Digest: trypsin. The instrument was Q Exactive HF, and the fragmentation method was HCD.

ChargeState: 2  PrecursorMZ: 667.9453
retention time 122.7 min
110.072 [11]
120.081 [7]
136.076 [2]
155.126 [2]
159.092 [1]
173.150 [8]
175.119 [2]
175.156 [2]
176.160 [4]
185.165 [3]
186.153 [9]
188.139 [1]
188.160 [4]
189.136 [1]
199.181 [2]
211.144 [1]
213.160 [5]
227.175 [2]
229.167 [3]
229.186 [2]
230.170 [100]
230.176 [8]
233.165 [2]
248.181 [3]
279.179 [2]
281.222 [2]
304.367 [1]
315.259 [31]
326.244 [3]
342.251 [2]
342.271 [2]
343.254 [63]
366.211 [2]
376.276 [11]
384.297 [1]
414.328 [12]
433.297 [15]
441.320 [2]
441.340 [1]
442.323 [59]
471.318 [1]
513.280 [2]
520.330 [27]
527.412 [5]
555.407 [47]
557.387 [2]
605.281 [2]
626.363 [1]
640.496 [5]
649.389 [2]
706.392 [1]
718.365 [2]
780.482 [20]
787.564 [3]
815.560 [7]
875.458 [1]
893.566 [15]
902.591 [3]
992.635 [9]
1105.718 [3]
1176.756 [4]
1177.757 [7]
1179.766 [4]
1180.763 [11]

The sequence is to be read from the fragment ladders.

For the precursor at m/z 667.9453 in charge state 2+, the neutral mass is 1333.876 Da.

Take water plus a proton (19.018) as the start and read the y series from the C-terminus:
y1 376.276: +357.258 = K(+229.16)
y2 433.297: +57.021 = G
y3 520.330: +87.033 = S
y5 780.482: +260.152 = a gap that may be F + L/I (this step gives no order)
y6 893.566: +113.084 = L/I
y7 992.635: +99.069 = V
Remainder from the last y ion to MH+: 342.25 = L/I with the terminal +229.16

b ladder (N-terminus first), start = proton (1.007):
b1 343.254: +342.247 = L/I with the terminal +229.16
b2 442.323: +99.069 = V
b3 555.407: +113.084 = L/I
b5 815.560: +260.153 = a gap that may be F + L/I (this step gives no order)
b6 902.591: +87.031 = S
Gap from the last b ion to MH+ - H2O: 414.28 = a gap that may be G + K(+229.16) (this step gives no order)

These singly charged ions give only part of the sequence: [+229.1629]-LVL<gap 260.153>SGK[+229.1629]. L = Leu or Ile.

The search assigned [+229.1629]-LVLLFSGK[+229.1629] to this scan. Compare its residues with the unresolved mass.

- LF: calculated 260.152, observed 260.153
The whole peptide comes to 1333.874 Da, against 1333.876 measured.

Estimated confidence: near certain
Explained peaks:
120.081 imm F
185.165 int VL-CO
199.181 int LL-CO
213.160 int VL
227.175 int LL
230.170 cleaved tag
315.259 a1
326.244 int VLL
343.254 b1
376.276 y1
414.328 a2
433.297 y2
442.323 b2
520.330 y3
527.412 a3
555.407 b3
649.389 y4-H2O
780.482 y5
787.564 a5
815.560 b5
893.566 y6
902.591 b6
992.635 y7